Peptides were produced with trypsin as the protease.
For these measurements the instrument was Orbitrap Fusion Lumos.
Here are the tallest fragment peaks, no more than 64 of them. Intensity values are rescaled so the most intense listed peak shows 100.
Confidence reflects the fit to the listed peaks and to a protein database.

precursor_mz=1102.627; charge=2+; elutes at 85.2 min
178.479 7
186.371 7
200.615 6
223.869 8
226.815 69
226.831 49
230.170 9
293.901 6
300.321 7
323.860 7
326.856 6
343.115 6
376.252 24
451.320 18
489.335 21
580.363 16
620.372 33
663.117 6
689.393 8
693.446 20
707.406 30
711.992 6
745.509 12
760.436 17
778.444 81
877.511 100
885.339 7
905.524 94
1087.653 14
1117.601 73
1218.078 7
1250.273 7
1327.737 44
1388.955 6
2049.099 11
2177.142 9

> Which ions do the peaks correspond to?
y1: 451.320
y2: 580.363
y3: 693.446
y5: 905.524
y7: 1117.601
y9: 1327.737
b1: 376.252
b2: 489.335
b3: 620.372
b4: 707.406
b5: 778.444
b6: 877.511
b8: 1087.653
b4-18: 689.393
b5-18: 760.436

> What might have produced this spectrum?
[TMTpro]-ALMSAVPIPDPDLEK[TMTpro]
Estimated probability: 99%

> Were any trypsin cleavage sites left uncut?
No site was missed.

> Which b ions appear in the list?
b1, b2, b3, b4, b5, b6 and b8.

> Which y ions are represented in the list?
y1, y2, y3, y5, y7 and y9.

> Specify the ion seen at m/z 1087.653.
At m/z 1087.653 the ion is b8, which denotes the first 8 residues (ALMSAVPI), charge 1+.